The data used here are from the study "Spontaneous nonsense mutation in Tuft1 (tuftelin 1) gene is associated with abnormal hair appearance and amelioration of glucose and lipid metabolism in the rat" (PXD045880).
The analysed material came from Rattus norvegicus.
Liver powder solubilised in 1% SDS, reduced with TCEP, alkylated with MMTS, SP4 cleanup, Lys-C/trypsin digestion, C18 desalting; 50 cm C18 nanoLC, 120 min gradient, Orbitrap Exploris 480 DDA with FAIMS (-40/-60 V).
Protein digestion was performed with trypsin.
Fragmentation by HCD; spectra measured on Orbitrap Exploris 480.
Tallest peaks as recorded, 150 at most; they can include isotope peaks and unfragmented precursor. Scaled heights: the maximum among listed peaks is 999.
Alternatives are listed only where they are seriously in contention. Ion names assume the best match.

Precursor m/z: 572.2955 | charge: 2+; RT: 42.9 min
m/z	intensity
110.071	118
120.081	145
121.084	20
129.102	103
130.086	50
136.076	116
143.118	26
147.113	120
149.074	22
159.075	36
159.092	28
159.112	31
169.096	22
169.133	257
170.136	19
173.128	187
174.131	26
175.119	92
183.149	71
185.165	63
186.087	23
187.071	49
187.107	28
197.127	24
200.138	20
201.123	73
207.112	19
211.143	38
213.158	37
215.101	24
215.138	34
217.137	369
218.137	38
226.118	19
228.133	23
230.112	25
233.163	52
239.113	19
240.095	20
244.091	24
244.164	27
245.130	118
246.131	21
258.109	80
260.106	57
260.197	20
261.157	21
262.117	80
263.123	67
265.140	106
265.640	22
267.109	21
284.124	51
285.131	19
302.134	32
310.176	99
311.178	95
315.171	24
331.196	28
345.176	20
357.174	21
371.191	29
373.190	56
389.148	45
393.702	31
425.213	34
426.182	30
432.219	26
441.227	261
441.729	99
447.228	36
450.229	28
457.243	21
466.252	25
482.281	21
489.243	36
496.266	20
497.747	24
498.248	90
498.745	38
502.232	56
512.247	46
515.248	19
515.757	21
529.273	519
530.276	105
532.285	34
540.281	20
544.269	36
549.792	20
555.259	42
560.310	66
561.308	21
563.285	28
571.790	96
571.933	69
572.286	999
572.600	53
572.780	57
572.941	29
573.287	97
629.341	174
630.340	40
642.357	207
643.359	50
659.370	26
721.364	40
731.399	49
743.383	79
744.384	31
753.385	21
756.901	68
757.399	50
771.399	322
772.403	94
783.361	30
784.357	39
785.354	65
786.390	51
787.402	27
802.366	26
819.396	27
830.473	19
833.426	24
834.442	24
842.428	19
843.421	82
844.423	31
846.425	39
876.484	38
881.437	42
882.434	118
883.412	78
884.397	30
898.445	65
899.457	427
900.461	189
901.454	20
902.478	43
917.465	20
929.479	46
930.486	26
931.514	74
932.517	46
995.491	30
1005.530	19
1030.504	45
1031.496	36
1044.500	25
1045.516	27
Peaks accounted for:
y1 +R: 175.119
y4 +PYP: 532.285
y5 +P: 629.341
y5(2+): 315.171
y6 +N: 743.383
y8 +SV: 929.479
y9 +D: 1044.500
b2 +VD: 215.101
b3 +S: 302.134
b5 +VN: 515.248
b3-H2O: 284.124
a2: 187.107
p-H2O(2+): 563.285
p(2+): 572.286
Imm-Y: 136.076
y5 13C: 630.340
y6 13C: 744.384
y8 13C: 930.486
Interpretation: VDSVNPPYPR, probability 0.90
Modified residues: none | Elemental formula: C51H78N14O16 | Precursor error: +3.9 ppm | Matched intensity: 18% | Bonds covered: 7 of 9 | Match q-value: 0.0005 | Organism: Rattus norvegicus | Measured neutral mass: 1142.576 Da | Residues whose order the peaks leave open: P7-P9